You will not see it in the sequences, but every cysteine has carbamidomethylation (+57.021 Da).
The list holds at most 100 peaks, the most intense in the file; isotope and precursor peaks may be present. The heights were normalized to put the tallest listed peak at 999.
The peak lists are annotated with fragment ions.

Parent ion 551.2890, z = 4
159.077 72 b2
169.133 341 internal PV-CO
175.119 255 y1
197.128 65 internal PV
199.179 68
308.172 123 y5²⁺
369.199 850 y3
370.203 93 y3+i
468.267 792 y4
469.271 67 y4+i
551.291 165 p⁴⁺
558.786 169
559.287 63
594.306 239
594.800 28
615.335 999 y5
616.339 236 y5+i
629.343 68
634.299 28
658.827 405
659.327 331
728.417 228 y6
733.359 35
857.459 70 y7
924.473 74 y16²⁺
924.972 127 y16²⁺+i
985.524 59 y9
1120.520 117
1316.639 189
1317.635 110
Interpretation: ASPVTERLESFGAEIFVGHR
Confidence in the match: good, 90%
Close rivals: none
Mods: none
Chemical formula: C98H152N28O30
Theoretical neutral mass: 2201.1229 Da
Error: +1.8 ppm
Taxon: Pseudomonas putida
Observed mass: 2201.127 Da

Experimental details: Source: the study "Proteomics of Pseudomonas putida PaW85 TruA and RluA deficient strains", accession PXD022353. Organism: Pseudomonas putida KT2440. Sample conditions: strain: PaW85 (KT2440 isogenic); material: whole cells; genotype: rluA deletion; medium: M9 glucose + casamino acids; time: mid-log phase. Proteolysis: trypsin. The data come from LTQ Orbitrap XL.